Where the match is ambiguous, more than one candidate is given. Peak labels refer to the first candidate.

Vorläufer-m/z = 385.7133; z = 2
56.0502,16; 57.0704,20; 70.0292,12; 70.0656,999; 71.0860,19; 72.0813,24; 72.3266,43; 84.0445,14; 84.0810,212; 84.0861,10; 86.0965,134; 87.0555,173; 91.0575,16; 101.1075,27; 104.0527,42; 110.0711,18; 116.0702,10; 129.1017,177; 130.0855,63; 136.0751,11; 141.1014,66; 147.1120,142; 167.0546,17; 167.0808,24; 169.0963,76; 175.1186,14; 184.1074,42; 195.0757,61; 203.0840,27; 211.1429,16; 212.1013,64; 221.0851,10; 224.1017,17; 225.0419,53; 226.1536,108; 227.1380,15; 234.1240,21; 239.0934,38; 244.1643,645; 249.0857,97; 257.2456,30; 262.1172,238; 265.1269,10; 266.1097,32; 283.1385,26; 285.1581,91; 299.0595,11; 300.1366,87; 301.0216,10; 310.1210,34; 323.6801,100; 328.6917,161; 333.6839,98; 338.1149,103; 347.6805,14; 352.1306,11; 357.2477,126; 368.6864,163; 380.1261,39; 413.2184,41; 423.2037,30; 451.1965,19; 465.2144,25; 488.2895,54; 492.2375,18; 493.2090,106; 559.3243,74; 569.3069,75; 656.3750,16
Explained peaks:
ion	m/z
y1 +K	147.1120
y2 +P	244.1643
y3 +L	357.2477
y4 +M	488.2895
y5 +A	559.3243
y6 +P	656.3750
y6^2+	328.6917
b2 +NP	212.1013
b3 +A	283.1385
y1-H2O	129.1017
y1-NH3	130.0855
y2-H2O	226.1536
y2-NH3	227.1380
b2-NH3	195.0757
b3-H2O	265.1269
b3-NH3	266.1097
a1	87.0555
a2	184.1074
int. PA-CO	141.1014
int. PA	169.0963
int. AM	203.0840
int. LP	211.1429
int. PAM	300.1366
int. PAML	413.2184
immonium P	70.0656
immonium K-NH3	84.0810
immonium L/I	86.0965
immonium K	101.1075
immonium M	104.0527
Candidate: NPAMLPK 99%
Mods: none
Molecular formula: C34H59N9O9S
Calculated monoisotopic mass: 769.4156 Da
Mass error: -4.7 ppm
Matched intensity: 68%
Backbone bonds with an ion: 6 of 6
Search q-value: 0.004
Source protein: Uncharacterized protein (NITMOv2_3924, A0A0K2GHH2)
Location: 24-30
Measured neutral mass: 769.412 Da
Specificity: one end was not made by the enzyme

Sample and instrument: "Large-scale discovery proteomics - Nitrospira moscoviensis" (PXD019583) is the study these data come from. Sample organism: Nitrospira moscoviensis. Sample conditions: run type: fraction series; strain: M-1; genome: NZ_CP011801.1; material: cells; medium: NOB mineral salts medium with nitrite; setting: membrane bioreactor, steady state; extract: soluble protein fraction, high pH reversed-phase fractionated; fraction: high pH fraction 3. For digestion, trypsin was used. The mass spectrometer used for acquisition was Q Exactive.